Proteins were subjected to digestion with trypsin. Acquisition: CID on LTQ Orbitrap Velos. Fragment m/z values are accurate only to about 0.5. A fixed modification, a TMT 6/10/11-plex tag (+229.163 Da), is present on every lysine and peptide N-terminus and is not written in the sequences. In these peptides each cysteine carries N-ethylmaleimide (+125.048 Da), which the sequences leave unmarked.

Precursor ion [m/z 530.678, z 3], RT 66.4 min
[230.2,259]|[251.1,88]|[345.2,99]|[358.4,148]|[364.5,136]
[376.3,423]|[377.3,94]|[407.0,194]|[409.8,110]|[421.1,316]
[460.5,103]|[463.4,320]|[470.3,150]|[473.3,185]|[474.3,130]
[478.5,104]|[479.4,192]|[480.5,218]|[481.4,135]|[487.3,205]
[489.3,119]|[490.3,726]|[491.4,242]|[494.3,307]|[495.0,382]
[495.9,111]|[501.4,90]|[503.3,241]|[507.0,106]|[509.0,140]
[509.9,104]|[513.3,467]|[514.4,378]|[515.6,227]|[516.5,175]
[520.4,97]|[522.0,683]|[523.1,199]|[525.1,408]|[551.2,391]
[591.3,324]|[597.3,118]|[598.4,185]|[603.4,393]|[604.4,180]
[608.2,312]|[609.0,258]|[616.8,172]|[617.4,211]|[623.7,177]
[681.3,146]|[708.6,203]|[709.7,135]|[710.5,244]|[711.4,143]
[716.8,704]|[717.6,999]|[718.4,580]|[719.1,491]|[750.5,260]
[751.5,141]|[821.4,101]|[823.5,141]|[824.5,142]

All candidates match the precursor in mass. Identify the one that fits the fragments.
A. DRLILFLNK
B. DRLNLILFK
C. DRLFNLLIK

The answer is A, DRLILFLNK. b and y ions matched: 14 for A, 10 for B and 10 for C.

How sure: firm
Peak assignments:
mz,ion
376.3,y1
490.3,y2
603.4,y3
750.5,y4
623.7,y8 2+
345.2,b1
501.4,b2
364.5,b4 2+
421.1,b5 2+
494.3,b6 2+
551.2,b7 2+
608.2,b8 2+
597.3,b3-NH3
473.3,a2 or y2-NH3
377.3,y1 M+1
491.4,y2 M+1
604.4,y3 M+1
751.5,y4 M+1